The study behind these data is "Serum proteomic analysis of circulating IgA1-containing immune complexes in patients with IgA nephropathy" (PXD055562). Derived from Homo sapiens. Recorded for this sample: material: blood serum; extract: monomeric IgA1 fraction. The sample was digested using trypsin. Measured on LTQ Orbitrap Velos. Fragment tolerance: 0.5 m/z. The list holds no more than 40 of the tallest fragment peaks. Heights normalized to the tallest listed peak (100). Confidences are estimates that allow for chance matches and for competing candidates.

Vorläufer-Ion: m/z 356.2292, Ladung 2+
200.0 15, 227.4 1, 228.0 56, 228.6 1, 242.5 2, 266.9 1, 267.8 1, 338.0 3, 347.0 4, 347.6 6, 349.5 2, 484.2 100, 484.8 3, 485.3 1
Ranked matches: no peptide assigned
Neutral mass: 710.444 Da